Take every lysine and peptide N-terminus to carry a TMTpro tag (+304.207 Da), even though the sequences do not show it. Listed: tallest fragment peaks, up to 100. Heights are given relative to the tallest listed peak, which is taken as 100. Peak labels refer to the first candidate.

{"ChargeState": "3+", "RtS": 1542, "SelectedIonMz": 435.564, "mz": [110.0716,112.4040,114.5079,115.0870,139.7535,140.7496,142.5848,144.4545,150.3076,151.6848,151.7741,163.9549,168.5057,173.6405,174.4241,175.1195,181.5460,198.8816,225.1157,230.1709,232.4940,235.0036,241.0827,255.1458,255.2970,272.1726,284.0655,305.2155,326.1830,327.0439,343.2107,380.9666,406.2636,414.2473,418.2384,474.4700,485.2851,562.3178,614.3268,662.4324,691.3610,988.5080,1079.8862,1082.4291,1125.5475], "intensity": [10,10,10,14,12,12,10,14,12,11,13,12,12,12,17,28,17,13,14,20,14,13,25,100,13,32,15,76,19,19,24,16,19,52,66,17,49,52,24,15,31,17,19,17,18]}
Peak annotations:
175.1195 y1 +R
272.1726 y2 +P
343.2107 y3 +A
414.2473 y4 +A
485.2851 y5 +A
614.3268 y6 +E
562.3178 b2 +EQ
691.3610 b3 +E
255.1458 y2-NH3
326.1830 y3-NH3
406.2636 a1
305.2155 cleaved tag
Best candidate: EQEEAAAPR 99%
Mods: only the fixed ones
Chemical formula: C48[13C]7H90N14[15N]2O20
Share of listed intensity explained: 49%
Cleavages seen: 7 of 8
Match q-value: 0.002
Organism: Mus musculus
Order taken from the database: E1-Q2

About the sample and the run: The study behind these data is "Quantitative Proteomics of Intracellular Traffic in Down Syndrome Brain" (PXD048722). Source species: Mus musculus. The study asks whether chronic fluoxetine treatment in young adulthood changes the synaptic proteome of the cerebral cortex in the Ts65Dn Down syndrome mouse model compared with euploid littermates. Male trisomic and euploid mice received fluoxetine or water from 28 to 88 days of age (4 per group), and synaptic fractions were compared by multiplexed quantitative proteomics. Enzyme: trypsin. Instrument: Orbitrap Fusion.